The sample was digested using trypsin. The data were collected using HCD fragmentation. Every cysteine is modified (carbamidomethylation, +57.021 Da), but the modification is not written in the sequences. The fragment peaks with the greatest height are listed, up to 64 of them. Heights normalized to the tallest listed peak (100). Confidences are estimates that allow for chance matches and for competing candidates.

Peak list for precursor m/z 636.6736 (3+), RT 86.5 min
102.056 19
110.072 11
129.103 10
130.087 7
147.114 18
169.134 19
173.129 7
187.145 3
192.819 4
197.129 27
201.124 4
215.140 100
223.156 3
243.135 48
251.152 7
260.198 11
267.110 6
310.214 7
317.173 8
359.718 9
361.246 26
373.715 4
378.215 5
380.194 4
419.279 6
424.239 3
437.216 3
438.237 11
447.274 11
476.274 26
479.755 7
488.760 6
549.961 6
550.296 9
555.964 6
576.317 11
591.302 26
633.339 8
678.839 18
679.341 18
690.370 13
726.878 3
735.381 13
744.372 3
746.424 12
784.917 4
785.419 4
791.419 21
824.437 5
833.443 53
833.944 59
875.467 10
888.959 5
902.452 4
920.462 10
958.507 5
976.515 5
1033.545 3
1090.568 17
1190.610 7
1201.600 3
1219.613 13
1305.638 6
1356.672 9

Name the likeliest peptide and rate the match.
LEPVLHEGLETVDN(deam)TLK
Probability: 0.99
Other possibilities: nothing close

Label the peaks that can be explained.
- 147.114: y1
- 260.198: y2
- 361.246: y3
- 476.274: y4
- 591.302: y5
- 690.370: y6
- 791.419: y7
- 920.462: y8
- 1033.545: y9
- 1090.568: y10
- 1219.613: y11
- 1356.672: y12
- 678.839: y12++
- 735.381: y13++
- 784.917: y14++
- 833.443: y15++
- 555.964: y15+++
- 243.135: b2
- 875.467: b8
- 438.237: b8++
- 129.103: y1-H2O
- 130.087: y1-NH3
- 902.452: y8-H2O
- 1201.600: y11-H2O
- 824.437: y15-H2O++
- 888.959: y16-H2O++
- 550.296: b10-H2O++
- 215.140: a2
- 169.134: internal PV-CO
- 173.129: internal TV-CO
- 197.129: internal PV
- 201.124: internal TV
- 223.156: internal LH-CO
- 251.152: internal LH
- 267.110: internal HE
- 310.214: internal PVL
- 380.194: internal LHE
- 437.216: internal LHEG
- 447.274: internal PVLH
- 576.317: internal PVLHE
- 633.339: internal PVLHEG
- 102.056: immonium E
- 110.072: immonium H
- 679.341: y12++ 13C
- 785.419: y14++ 13C
- 833.944: y15++ 13C